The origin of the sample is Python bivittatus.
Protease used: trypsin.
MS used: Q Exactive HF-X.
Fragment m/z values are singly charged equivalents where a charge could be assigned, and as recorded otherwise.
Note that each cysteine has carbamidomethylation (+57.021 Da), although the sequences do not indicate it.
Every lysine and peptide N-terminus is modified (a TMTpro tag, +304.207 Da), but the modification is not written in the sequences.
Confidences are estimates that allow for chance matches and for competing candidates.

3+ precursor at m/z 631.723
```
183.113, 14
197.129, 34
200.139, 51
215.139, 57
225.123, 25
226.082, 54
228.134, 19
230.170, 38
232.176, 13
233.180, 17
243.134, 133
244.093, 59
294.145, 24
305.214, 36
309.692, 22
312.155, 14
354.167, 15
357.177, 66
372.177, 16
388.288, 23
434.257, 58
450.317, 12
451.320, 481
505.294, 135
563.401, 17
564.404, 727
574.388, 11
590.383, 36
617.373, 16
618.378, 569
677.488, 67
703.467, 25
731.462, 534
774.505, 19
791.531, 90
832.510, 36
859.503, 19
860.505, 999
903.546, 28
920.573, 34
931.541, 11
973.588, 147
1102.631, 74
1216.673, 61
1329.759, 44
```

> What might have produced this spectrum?
EALIEIENILK - 0.99

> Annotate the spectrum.
int NI-CO (200.139), int IE-CO (215.139), int IE-H2O (225.123), int EN-H2O (226.082), int NI (228.134), int IE (243.134), int EN (244.093), whole tag (305.214), int EIE-H2O (354.167), int IEN (357.177), int EIE (372.177), b1 (434.257), y1 (451.320), b2 (505.294), y2 (564.404), a3 (590.383), b3 (618.378), y3 (677.488), a4 (703.467), b4 (731.462), y4-NH3 (774.505), y4 (791.531), a5 (832.510), b5 (860.505), y5-NH3 (903.546), y5 (920.573), b6 (973.588), b7 (1102.631), b8 (1216.673), b9 (1329.759)

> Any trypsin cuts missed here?
Missed sites: 0.